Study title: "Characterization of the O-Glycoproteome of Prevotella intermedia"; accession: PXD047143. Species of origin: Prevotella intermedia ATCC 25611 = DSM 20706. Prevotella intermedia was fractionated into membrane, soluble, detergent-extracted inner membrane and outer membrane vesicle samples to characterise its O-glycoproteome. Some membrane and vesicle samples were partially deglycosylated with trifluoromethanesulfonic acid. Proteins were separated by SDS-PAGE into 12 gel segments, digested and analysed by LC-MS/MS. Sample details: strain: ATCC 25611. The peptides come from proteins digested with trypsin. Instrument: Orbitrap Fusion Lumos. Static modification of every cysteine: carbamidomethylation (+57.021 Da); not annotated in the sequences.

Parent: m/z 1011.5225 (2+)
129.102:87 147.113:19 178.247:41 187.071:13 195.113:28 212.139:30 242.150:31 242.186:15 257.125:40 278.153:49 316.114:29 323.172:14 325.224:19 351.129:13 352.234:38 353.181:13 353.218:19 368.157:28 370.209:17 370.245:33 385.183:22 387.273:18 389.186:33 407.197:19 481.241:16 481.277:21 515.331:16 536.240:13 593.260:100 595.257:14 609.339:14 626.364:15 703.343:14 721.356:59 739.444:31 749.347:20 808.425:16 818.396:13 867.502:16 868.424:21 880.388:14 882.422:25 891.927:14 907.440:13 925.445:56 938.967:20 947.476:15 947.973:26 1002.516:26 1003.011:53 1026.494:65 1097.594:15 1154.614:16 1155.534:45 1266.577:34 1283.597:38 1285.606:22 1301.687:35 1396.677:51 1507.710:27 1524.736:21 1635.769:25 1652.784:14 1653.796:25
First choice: KLQQQLQETGFKGEEMK (almost certain)
Modifications: none
Chemical formula: C87H144N24O29S
Precursor mass error: +2.6 ppm
Explained intensity: 82%
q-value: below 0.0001
Residues whose order the peaks leave open: none
Interpreted peaks:
129.102 87 y1-H2O
147.113 19 y1
178.247 41 unassigned
187.071 13 internal GE
195.113 28 unassigned
212.139 30 unassigned
242.150 31 internal LQ
242.186 15 b2
257.125 40 internal QQ
278.153 49 y2
316.114 29 internal GEE
323.172 14 unassigned
325.224 19 unassigned
351.129 13 unassigned
352.234 38 b3-H2O
353.181 13 unassigned
353.218 19 b3-NH3
368.157 28 unassigned
370.209 17 internal LQQ
370.245 33 b3
385.183 22 internal QQQ
387.273 18 unassigned
389.186 33 y3-H2O
407.197 19 y3
481.241 16 unassigned
481.277 21 b4-NH3
515.331 16 unassigned
536.240 13 y4
593.260 100 y5
595.257 14 unassigned
609.339 14 b5-NH3
626.364 15 b5
703.343 14 y6-H2O
721.356 59 y6
739.444 31 b6
749.347 20 unassigned
808.425 16 b14 2+
818.396 13 y14-NH3 2+
867.502 16 b7
868.424 21 y7
880.388 14 unassigned
882.422 25 y15-NH3 2+
891.927 14 unassigned
907.440 13 y8-H2O
925.445 56 y8
938.967 20 y16-NH3 2+
947.476 15 y16 2+
947.973 26 y16 2+ 13C
1002.516 26 parent-H2O 2+
1003.011 53 parent-NH3 2+
1026.494 65 y9
1097.594 15 b9
1154.614 16 b10
1155.534 45 y10
1266.577 34 y11-NH3
1283.597 38 y11
1285.606 22 unassigned
1301.687 35 b11
1396.677 51 y12
1507.710 27 y13-NH3
1524.736 21 y13
1635.769 25 y14-NH3
1652.784 14 y14
1653.796 25 y14 13C